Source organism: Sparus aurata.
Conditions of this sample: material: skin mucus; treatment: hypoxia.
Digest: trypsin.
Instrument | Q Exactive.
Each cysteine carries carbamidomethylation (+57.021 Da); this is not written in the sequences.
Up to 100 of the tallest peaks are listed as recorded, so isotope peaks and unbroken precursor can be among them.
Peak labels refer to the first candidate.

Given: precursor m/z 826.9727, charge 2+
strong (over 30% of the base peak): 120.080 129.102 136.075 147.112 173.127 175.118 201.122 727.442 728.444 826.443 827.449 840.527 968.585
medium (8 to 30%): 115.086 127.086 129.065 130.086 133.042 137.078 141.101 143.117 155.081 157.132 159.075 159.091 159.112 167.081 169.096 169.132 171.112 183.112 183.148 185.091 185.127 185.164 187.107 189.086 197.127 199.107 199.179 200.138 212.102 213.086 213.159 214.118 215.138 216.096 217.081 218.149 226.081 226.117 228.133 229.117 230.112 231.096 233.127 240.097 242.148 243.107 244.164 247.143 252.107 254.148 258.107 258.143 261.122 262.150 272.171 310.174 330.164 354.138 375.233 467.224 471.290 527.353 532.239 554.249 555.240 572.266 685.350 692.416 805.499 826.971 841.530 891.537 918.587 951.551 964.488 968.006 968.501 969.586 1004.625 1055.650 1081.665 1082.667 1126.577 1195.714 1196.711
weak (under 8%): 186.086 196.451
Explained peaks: 175.118 (y1 +R) | 262.150 (y2 +S) | 375.233 (y3 +L) | 727.442 (y7) | 840.527 (y8 +L) | 968.585 (y9 +Q) | 1081.665 (y10 +I) | 1195.714 (y11 +N) | 201.122 (b2 +SI) | 330.164 (b3 +E) | 572.266 (b5 +QN) | 685.350 (b6 +I) | 471.290 (y4-NH3) | 951.551 (y9-NH3) | 183.112 (b2-H2O) | 554.249 (b5-H2O) | 555.240 (b5-NH3) | 173.127 (a2) | 826.971 (parent²⁺) | 728.444 (y7 M+1) | 841.530 (y8 M+1) | 969.586 (y9 M+1) | 1082.667 (y10 M+1) | 1196.711 (y11 M+1)
Interpretation: SIEQNIQLPAALLSR
Chance of being right: 0.99
Modified residues: none
Calculated mass: 1651.9257 Da
Precursor mass error: +3.1 ppm
Explained intensity: 33%
Cleavages seen: 10 of 14
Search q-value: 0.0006